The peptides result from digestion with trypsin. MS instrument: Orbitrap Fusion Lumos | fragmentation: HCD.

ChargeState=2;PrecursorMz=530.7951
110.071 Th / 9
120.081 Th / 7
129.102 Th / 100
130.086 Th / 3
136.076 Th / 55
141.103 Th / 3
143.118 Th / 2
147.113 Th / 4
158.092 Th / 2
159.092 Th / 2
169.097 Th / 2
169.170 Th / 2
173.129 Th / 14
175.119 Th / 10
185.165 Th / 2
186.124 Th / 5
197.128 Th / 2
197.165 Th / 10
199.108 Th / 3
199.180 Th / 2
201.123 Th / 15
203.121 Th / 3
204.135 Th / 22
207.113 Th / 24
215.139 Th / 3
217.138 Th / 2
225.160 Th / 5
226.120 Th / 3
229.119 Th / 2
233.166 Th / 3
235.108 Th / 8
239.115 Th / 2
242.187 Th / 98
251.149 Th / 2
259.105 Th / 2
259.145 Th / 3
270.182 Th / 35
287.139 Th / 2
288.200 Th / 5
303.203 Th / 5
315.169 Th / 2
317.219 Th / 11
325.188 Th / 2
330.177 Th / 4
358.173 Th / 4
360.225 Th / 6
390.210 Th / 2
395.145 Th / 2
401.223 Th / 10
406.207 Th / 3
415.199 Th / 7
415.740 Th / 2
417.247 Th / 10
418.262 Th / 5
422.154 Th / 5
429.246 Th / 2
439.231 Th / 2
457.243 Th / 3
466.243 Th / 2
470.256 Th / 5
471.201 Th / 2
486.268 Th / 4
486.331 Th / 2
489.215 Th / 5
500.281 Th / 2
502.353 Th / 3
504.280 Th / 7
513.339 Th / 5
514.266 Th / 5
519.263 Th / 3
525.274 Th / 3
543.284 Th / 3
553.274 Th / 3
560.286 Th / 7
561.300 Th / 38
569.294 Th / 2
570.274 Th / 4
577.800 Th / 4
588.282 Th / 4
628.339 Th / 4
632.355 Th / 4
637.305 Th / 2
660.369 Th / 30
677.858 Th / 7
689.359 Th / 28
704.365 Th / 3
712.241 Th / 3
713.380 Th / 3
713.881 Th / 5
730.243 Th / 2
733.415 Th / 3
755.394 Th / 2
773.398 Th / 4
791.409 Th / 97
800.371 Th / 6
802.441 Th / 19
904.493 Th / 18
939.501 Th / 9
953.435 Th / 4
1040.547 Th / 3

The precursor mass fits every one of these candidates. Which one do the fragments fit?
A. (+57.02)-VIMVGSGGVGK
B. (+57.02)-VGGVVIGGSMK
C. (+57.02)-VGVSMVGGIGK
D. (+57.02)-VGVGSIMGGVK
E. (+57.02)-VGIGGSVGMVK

A, which is (+57.02)-VIMVGSGGVGK.

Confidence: fairly confident
Peaks accounted for:
* 147.113 = y1
* 204.135 = y2
* 303.203 = y3
* 360.225 = y4
* 417.247 = y5
* 504.280 = y6
* 561.300 = y7
* 660.369 = y8
* 791.409 = y9
* 904.493 = y10
* 270.182 = b2
* 401.223 = b3
* 130.086 = y1-NH3
* 186.124 = y2-H2O
* 486.268 = y6-H2O
* 773.398 = y9-H2O
* 129.102 = a1
* 242.187 = a2
* 259.105 = int GSGG